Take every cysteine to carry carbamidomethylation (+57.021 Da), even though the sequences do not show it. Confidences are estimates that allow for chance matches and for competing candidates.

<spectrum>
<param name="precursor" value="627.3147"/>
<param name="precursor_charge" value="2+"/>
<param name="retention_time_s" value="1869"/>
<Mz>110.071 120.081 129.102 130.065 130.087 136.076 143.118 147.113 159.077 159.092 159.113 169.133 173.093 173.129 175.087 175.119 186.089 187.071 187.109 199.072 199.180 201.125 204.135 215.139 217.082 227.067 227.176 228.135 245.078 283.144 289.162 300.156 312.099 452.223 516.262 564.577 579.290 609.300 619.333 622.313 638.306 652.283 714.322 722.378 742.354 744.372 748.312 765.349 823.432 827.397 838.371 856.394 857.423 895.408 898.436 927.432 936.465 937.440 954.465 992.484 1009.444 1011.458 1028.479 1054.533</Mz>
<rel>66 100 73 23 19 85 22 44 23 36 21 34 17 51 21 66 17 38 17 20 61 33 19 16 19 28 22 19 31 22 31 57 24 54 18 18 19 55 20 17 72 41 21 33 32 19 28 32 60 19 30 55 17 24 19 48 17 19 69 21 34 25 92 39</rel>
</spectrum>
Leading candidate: DAIMTIGQNYK (0.99)
Elemental formula: C54H88N14O18S
Mass error: +2.1 ppm
Bond coverage: 6 of 10
Observed mass: 1252.615 Da
Order not fixed by the main ion series: D1-A2, G7-Y10
What each peak is: 129.102 is y1-H2O, 130.087 is y1-NH3, 136.076 is immonium Y, 147.113 is y1, 159.077 is a2, 187.071 is b2, 300.156 is b3, 609.300 is y5, 722.378 is y6, 823.432 is y7, 927.432 is b9-NH3, 936.465 is y8-H2O, 937.440 is y8-NH3, 954.465 is y8
Another precursor seems to contribute: LLTANYEFQR/2 at m/z 627.83, with 175.119 is y1, 227.176 is b2, 579.290 is y4, 742.354 is y5, 856.394 is y6, 1028.479 is y8

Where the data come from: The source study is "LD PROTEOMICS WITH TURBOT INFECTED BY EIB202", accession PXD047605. Sample source (organism): Scophthalmus maximus. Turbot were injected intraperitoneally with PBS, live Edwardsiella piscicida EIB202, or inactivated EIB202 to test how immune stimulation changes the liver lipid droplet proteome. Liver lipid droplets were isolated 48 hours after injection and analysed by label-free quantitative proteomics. Sample conditions: material: liver lipid droplets; time: 48 hours post-injection; treatment: PBS injection (control). Cleavage enzyme: trypsin. Which instrument and fragmentation? Q Exactive HF and HCD.